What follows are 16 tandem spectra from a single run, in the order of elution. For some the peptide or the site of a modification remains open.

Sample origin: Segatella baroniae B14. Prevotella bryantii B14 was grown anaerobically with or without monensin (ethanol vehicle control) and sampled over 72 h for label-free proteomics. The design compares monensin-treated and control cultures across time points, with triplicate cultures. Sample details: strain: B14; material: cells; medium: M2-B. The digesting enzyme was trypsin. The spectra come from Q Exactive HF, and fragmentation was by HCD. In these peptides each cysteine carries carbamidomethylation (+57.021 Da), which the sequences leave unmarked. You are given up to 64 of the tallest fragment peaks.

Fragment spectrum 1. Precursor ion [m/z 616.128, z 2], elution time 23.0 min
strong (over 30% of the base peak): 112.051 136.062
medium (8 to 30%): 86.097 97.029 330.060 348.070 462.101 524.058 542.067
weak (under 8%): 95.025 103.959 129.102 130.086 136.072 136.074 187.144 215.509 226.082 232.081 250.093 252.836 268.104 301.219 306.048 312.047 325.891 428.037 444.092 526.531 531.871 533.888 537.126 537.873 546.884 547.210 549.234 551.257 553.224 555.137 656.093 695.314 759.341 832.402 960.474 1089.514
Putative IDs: no confident match

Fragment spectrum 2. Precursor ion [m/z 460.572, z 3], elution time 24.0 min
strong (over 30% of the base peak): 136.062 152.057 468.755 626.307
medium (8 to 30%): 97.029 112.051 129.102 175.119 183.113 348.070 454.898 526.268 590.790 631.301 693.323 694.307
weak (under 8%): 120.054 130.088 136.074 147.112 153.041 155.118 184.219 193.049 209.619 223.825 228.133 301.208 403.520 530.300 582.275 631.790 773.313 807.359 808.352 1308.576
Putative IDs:
#1 KAEDSYRGQVAR: 99%
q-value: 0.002 | Residues whose order the peaks leave open: S5-Y6, G8-A11
Ion assignments:
136.074 → imm Y
175.119 → y1
183.113 → b2-NH3
228.133 → internal QV
454.898 → precursor-NH3 3+
468.755 → y8 2+
526.268 → y9 2+
530.300 → y5
582.275 → y10-NH3 2+
590.790 → y10 2+
626.307 → y11 2+
694.307 → b6

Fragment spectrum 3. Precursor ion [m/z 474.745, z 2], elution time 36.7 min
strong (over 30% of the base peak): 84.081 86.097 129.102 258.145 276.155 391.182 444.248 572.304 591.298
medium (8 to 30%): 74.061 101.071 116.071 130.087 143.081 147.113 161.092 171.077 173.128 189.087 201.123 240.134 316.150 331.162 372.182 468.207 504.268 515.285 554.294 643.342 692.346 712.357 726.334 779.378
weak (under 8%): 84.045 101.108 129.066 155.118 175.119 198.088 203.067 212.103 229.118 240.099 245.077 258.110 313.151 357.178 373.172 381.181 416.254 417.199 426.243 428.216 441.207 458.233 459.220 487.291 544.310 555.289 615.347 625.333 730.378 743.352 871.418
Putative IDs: no peptide assigned
Some peaks fit a peptide that may have been co-isolated: KSDLAGASTSLDEK (3+, m/z 474.58): y1 147.113, y2 276.155, b3 331.162, y3 391.182, b4 444.248, y4 504.268, b5 515.285, b6 572.304, y5 591.298, b7 643.342, y6 692.346, y7 779.378

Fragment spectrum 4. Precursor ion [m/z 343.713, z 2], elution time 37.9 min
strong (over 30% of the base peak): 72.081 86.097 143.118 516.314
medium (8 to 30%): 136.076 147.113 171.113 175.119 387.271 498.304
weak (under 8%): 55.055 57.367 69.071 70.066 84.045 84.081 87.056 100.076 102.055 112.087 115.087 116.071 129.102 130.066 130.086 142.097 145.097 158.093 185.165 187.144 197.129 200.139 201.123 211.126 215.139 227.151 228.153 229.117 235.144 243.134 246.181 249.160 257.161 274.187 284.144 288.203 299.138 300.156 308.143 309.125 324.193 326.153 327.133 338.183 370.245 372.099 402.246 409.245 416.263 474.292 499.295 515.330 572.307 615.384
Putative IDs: none found

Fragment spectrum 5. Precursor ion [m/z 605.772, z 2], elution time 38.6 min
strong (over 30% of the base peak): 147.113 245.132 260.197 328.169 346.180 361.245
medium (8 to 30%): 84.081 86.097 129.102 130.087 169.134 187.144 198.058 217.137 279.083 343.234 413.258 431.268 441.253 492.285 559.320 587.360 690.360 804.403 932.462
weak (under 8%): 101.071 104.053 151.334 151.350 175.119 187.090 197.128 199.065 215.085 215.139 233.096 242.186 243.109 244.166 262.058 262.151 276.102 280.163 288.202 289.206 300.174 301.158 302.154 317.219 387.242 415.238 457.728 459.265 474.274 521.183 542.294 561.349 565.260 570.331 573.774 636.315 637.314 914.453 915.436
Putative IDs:
#1 MM(+15.99)QNMPTVSR: 45%
#2 M(+15.99)MQNMPTVSR: 40%
The site of the modification is ambiguous.
Ion assignments, assuming the first:
101.071 → imm Q
104.053 → imm M
175.119 → y1
215.085 → b2-CH4SO
262.151 → y2
279.083 → b2
280.163 → y5 2+
457.728 → y8-H2O 2+
521.183 → b4
542.294 → y5-NH3
559.320 → y5
573.774 → precursor-CH4SO 2+
690.360 → y6
804.403 → y7
914.453 → y8-H2O
915.436 → y8-NH3
932.462 → y8

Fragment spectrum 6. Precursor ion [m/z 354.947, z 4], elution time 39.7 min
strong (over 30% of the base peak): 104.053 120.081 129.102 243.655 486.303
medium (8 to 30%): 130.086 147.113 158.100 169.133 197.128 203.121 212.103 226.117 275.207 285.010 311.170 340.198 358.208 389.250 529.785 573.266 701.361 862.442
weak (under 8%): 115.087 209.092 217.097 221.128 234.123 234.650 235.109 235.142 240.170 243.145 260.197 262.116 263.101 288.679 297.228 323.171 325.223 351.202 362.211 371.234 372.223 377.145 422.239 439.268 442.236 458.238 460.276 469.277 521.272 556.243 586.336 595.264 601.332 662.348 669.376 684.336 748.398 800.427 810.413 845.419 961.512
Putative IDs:
#1 MVKPVNFDPNKK: 99%
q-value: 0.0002 | Residues whose order the peaks leave open: M1-K3
Ion assignments:
104.053 → imm M
120.081 → imm F
129.102 → y1-H2O
130.086 → y1-NH3
147.113 → y1
169.133 → internal PV-CO
197.128 → internal PV
203.121 → a2
212.103 → internal PN
234.123 → internal NF-CO
235.109 → internal FD-CO
235.142 → y4-NH3 2+
243.145 → internal NK
243.655 → y4 2+
262.116 → internal NF
263.101 → internal FD
275.207 → y2
311.170 → internal PVN
325.223 → internal VKP
340.198 → internal PNK
372.223 → y3-NH3
377.145 → internal NFD
389.250 → y3
439.268 → internal KPVN
458.238 → internal PVNF
469.277 → y4-NH3
486.303 → y4
521.272 → y9-NH3 2+
529.785 → y9 2+
573.266 → internal PVNFD
601.332 → y5
669.376 → b6
748.398 → y6
845.419 → y7-NH3
862.442 → y7
961.512 → y8

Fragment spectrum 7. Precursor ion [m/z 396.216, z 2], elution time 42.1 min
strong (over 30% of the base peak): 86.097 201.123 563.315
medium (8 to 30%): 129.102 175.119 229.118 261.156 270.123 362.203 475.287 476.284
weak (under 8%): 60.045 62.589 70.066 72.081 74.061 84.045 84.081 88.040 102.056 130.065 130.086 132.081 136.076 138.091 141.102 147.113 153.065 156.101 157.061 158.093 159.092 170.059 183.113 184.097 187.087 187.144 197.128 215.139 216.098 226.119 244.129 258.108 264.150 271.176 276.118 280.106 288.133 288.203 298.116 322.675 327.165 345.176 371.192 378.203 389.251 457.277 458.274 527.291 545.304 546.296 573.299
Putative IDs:
#1 DLSSTLR: 90%
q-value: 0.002 | Residues whose order the peaks leave open: D1-L2
Ion assignments:
60.045 → imm S
74.061 → imm T
86.097 → imm L/I
88.040 → a1
158.093 → y1-NH3
175.119 → y1
187.144 → internal TL-CO
197.128 → internal TL-H2O
201.123 → a2
215.139 → internal TL
229.118 → b2
258.108 → internal SST-H2O
271.176 → y2-NH3
276.118 → internal SST
288.203 → y2
389.251 → y3
458.274 → y4-H2O
476.284 → y4
545.304 → y5-H2O
563.315 → y5

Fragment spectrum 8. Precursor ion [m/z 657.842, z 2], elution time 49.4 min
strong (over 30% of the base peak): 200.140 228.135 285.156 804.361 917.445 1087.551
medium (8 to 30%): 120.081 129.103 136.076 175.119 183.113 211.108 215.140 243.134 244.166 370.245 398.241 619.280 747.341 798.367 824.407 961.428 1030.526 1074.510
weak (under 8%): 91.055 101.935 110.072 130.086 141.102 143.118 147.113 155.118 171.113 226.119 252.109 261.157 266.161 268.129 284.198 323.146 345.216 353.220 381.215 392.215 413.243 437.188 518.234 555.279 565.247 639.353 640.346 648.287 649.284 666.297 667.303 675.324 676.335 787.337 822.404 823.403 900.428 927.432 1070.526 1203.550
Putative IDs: no peptide assigned

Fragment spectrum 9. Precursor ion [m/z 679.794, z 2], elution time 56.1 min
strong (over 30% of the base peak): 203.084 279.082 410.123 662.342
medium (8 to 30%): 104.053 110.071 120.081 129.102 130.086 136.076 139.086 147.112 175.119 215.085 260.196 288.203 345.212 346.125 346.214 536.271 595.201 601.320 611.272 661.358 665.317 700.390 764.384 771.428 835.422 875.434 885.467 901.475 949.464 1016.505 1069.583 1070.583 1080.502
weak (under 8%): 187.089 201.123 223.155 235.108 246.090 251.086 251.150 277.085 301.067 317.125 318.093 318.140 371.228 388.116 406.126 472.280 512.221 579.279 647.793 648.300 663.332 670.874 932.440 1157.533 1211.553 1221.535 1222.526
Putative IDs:
#1 M(+15.99)MMNAVEM(+15.99)ELK: 80%
#2 MM(+15.99)MNAVEM(+15.99)ELK: 15%
The site of the modification is ambiguous.
Ion assignments, assuming the first:
104.053 → imm M
129.102 → y1-H2O
130.086 → y1-NH3
147.112 → y1
215.085 → b2-CH4SO
251.086 → a2
260.196 → y2
279.082 → b2
317.125 → internal MNA
346.125 → b3-CH4SO
371.228 → y3-H2O
388.116 → internal EM(+15.99)E-H2O
406.126 → internal EM(+15.99)E
410.123 → b3
536.271 → y4
595.201 → b5
601.320 → y5-CH4SO
647.793 → precursor-CH4SO 2+
648.300 → precursor-CH4SO 2+ isotope
665.317 → y5
700.390 → y6-CH4SO
764.384 → y6
771.428 → y7-CH4SO
835.422 → y7
885.467 → y8-CH4SO
932.440 → y8-NH3
949.464 → y8
1016.505 → y9-CH4SO
1080.502 → y9
1211.553 → y10

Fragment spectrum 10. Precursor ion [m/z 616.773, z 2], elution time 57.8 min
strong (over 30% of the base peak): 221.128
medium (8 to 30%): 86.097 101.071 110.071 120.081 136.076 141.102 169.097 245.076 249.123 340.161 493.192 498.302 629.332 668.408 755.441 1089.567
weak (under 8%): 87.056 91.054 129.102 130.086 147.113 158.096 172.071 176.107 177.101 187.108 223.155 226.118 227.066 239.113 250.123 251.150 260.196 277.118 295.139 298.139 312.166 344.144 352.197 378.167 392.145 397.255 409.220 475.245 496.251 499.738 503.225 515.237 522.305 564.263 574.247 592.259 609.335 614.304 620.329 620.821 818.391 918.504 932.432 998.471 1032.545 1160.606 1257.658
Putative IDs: unassigned

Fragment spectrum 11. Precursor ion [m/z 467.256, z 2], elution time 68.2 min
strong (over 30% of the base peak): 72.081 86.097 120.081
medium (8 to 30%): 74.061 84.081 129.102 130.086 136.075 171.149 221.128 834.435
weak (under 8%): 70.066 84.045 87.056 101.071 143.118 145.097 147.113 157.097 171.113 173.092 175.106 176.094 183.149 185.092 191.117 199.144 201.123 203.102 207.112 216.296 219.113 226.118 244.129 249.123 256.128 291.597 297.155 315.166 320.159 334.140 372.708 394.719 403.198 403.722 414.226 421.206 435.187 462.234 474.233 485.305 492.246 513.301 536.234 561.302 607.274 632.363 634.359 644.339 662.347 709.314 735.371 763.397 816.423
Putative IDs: not identified

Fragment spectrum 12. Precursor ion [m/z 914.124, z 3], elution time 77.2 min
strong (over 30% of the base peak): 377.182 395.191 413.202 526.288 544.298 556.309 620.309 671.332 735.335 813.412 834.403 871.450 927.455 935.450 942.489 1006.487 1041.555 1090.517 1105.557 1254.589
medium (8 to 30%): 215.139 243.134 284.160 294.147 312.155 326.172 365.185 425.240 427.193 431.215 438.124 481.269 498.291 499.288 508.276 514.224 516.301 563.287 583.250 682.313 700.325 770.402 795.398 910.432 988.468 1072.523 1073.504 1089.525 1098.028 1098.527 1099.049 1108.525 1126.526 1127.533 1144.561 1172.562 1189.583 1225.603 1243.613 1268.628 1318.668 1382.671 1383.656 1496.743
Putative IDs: no confident match

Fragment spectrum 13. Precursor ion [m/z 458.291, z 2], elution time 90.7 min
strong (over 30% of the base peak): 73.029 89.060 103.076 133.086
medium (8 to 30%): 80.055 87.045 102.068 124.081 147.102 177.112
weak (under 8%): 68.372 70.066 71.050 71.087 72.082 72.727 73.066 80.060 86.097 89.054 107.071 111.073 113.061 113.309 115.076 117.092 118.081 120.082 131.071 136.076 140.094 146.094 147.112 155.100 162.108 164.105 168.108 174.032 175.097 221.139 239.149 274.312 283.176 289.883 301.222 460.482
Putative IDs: unknown

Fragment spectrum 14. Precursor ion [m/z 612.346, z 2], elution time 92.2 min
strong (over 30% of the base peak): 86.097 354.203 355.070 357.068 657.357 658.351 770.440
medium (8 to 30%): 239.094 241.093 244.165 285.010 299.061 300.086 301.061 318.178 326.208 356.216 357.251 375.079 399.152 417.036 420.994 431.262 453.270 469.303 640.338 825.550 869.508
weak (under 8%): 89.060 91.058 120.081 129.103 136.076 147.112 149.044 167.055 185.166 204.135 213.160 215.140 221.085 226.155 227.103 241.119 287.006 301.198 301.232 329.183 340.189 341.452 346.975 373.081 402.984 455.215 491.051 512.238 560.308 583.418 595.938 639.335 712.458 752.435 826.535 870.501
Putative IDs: no reliable match

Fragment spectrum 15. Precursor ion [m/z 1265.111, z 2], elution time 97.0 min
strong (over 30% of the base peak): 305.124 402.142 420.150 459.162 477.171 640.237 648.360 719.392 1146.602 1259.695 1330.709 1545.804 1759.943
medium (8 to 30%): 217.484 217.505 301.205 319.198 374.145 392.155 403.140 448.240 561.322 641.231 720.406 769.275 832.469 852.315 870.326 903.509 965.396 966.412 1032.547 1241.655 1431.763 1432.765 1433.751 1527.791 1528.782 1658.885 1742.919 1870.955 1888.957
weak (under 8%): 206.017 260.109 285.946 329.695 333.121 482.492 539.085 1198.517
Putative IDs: unassigned

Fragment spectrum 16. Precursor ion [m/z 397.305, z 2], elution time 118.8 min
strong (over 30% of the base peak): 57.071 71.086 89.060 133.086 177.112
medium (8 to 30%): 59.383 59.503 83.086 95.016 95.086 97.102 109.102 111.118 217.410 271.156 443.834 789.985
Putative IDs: not identified